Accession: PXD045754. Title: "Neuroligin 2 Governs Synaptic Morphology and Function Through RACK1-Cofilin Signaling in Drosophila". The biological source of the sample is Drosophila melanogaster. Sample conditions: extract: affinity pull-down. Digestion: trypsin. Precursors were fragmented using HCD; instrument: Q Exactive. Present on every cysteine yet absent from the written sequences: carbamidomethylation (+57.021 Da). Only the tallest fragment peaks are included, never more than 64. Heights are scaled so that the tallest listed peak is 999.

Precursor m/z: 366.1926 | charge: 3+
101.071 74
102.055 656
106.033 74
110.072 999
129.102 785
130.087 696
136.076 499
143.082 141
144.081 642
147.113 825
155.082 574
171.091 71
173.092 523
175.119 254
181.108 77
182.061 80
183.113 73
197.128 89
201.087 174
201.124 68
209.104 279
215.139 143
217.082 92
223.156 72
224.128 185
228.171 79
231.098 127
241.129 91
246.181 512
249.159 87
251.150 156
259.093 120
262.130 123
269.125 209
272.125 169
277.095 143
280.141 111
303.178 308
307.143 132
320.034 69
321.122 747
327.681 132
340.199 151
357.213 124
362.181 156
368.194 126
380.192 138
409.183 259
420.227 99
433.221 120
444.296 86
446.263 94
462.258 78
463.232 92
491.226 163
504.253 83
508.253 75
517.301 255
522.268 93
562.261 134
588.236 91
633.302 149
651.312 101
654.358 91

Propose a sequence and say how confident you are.
#1 AEELHAAEVK (99%)

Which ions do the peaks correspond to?
immonium E = 102.055; immonium H = 110.072; y1-H2O = 129.102; y1-NH3 = 130.087; y1 = 147.113; a2 = 173.092; b2 = 201.087; y2-H2O = 228.171; y2 = 246.181; AAE internal = 272.125; HAA internal = 280.141; y6^2 = 327.681; y3-H2O = 357.213; ELH-H2O internal = 362.181; ELH internal = 380.192; HAAE internal = 409.183; y4 = 446.263; y5 = 517.301; b5-H2O = 562.261; b6-H2O = 633.302; b6 = 651.312; y6 = 654.358

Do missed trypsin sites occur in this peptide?
There are none.